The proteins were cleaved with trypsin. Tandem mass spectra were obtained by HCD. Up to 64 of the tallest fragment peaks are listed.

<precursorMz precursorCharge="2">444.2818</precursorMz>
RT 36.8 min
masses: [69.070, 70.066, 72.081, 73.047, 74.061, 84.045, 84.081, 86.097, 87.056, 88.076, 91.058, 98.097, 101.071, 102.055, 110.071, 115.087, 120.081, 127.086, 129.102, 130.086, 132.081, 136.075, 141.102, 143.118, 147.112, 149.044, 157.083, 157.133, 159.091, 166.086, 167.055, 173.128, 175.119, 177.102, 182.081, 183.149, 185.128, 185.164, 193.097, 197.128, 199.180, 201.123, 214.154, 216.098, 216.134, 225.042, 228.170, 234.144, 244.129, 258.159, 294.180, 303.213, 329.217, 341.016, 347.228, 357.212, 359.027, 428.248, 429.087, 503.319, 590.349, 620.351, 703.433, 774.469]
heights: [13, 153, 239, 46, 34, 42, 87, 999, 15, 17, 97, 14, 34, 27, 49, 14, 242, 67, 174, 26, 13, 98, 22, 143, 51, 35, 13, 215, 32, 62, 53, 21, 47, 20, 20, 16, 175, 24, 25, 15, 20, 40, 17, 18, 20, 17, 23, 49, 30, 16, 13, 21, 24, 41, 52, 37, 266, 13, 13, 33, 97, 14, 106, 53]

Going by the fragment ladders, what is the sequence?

The precursor has m/z 444.2818 and charge 2+, which gives a neutral mass of 886.549 Da.

From the C-terminus, the y series, with water plus one proton (19.018) as its origin:
y1 147.112: +128.094 = K
y2 234.144: +87.032 = S
y3 347.228: +113.084 = L/I
y? 503.319: +156.091 = maybe R, or G + V; order not shown
y? 590.349: +87.030 = S
y? 703.433: +113.084 = L/I
y? 774.469: +71.036 = A
The gap from the last y ion to the whole peptide (MH+) is 113.09, which corresponds to L/I

Together the steps give LALS(156.091 Da)LSK, with each open stretch written as its mass. I and L are not distinguished.

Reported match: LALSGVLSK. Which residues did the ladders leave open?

GV weighs 156.090, for the gap of 156.091.
Calculated mass 886.549 Da; observed 886.549 Da.

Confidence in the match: 99%
Labelled peaks:
* 147.112 = y1
* 234.144 = y2
* 347.228 = y3
* 503.319 = y5
* 590.349 = y6
* 703.433 = y7
* 774.469 = y8
* 185.128 = b2
* 129.102 = y1-H2O
* 130.086 = y1-NH3
* 216.134 = y2-H2O
* 329.217 = y3-H2O
* 157.133 = a2
* 173.128 = int LS-CO
* 201.123 = int LS
* 244.129 = int SGV
* 357.212 = int LSGV
* 72.081 = immonium V
* 84.081 = immonium K-NH3
* 86.097 = immonium L/I